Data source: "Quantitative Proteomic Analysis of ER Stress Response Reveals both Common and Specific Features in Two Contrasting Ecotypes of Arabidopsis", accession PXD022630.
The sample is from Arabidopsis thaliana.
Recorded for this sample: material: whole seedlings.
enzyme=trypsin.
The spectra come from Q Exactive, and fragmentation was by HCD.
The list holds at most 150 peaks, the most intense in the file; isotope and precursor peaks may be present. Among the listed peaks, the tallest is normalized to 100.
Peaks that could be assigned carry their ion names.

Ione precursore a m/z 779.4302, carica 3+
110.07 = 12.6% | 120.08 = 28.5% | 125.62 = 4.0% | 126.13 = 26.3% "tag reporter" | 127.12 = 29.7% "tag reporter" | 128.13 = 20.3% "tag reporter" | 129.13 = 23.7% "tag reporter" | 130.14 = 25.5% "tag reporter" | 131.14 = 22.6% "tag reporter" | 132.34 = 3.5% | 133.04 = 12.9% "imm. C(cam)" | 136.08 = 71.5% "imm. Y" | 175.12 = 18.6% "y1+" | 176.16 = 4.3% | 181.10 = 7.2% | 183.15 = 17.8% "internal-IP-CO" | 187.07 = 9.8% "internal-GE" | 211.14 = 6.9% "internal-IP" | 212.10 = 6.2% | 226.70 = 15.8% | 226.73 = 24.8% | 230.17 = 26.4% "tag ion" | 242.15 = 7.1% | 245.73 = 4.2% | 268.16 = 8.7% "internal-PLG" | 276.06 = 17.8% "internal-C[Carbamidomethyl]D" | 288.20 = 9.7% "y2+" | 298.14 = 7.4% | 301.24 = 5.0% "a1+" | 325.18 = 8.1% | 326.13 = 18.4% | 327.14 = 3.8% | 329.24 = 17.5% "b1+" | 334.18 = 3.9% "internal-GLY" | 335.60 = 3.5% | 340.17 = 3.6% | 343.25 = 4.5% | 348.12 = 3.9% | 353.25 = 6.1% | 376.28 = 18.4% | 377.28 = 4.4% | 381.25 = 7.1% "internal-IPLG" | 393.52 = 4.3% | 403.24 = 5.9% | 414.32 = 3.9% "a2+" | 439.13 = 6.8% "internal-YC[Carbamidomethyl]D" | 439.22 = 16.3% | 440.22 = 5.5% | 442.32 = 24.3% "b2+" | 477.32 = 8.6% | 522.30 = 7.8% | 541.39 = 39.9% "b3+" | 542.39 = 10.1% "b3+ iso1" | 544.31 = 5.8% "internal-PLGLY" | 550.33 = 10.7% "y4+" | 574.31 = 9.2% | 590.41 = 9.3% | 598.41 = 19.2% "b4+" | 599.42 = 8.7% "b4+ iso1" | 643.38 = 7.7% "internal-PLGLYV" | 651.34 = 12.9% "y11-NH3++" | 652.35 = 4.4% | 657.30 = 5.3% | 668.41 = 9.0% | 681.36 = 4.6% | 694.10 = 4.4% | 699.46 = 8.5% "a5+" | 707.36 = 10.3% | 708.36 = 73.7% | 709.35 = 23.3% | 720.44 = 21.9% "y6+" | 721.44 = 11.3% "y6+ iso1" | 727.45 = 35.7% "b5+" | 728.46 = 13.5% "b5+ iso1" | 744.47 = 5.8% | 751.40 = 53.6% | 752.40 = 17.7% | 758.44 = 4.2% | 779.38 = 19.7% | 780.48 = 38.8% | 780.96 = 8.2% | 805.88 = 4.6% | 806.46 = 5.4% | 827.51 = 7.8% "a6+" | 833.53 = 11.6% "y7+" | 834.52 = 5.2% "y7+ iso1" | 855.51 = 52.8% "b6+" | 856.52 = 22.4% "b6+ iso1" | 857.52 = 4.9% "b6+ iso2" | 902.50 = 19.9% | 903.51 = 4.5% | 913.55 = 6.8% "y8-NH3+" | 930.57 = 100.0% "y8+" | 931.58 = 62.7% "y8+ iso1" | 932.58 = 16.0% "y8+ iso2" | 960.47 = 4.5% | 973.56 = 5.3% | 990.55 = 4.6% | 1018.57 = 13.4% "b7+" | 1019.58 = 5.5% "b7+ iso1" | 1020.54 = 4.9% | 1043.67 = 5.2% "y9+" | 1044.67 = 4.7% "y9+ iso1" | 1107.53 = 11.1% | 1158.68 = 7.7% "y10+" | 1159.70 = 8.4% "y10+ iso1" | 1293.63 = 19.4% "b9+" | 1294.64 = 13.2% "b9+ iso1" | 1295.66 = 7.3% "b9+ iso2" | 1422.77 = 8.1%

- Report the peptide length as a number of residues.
  18 amino acid residues.

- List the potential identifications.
  1) [TMT6plex]-VIVGEQYC[Carbamidomethyl]DIPLGLYVIR - high